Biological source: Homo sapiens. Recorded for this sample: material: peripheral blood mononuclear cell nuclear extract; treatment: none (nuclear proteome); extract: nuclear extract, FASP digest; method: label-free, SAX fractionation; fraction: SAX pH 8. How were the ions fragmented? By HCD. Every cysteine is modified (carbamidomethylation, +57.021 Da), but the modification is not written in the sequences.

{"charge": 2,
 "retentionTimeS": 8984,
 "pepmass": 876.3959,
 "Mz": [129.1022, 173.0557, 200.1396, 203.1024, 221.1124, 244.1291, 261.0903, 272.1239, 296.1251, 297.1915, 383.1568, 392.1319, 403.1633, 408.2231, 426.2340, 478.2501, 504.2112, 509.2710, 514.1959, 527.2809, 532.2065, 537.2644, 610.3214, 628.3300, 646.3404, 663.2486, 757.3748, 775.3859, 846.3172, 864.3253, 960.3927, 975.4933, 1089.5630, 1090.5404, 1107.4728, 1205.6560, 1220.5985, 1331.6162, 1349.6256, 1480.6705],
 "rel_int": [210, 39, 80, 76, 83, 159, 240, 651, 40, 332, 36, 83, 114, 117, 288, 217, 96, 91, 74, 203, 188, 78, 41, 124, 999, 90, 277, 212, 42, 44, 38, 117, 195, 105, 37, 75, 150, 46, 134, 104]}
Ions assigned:
221.1124  y2 +TT
478.2501  y4 +KE
646.3404  y6 +PA
775.3859  y7 +E
975.4933  y9 +SI
1089.5630  y10 +N
1220.5985  y11 +M
1349.6256  y12 +E
1480.6705  y13 +M
173.0557  b2 +DG
272.1239  b3 +V
403.1633  b4 +M
532.2065  b5 +E
663.2486  b6 +M
864.3253  b8 +NS
203.1024  y2-H2O
628.3300  y6-H2O
757.3748  y7-H2O
1331.6162  y12-H2O
514.1959  b5-H2O
846.3172  b8-H2O
960.3927  b9-NH3
244.1291  a3
504.2112  a5
200.1396  internal AK
261.0903  internal ME
297.1915  internal PAK
392.1319  internal MEM
426.2340  internal EPAK
527.2809  internal PAKET
Leading candidate: DGVMEMNSIEPAKETT - 0.99
Mods: none
Elemental formula: C71H118N18O29S2
Calculated mass: 1750.7754 Da
Mass error: +1.1 ppm
Explained intensity: 87%
Precursor neutral mass: 1750.777 Da
Order not shown by the fragments: D1-G2, P11-A12, K13-E14